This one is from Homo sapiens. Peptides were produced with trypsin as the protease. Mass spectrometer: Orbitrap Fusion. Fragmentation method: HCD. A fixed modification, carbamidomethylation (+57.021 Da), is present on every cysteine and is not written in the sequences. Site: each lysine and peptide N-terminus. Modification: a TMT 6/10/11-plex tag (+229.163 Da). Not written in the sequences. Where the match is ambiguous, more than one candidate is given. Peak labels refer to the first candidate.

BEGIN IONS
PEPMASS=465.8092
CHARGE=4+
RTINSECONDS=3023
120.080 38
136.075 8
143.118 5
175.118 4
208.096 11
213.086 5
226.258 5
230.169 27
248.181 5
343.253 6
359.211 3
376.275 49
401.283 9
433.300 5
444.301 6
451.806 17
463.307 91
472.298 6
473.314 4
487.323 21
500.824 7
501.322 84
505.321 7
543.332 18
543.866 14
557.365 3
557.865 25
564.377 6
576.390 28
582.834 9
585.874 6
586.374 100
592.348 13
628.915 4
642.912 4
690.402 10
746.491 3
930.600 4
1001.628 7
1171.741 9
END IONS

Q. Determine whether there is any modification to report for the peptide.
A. No modifications to list.

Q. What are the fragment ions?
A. 376.28 y1; 463.31 y2; 576.39 y3; 746.49 y5; 401.28 b3++; 930.60 b4; 1001.63 b5; 501.32 b5++; 557.87 b6++; 1171.74 b7; 586.37 b7++; 642.91 b8++; 230.17 intact tag

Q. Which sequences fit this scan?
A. {"KITEAIGIISK": 0.99}

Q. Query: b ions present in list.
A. b3, b4, b5, b6, b7 and b8.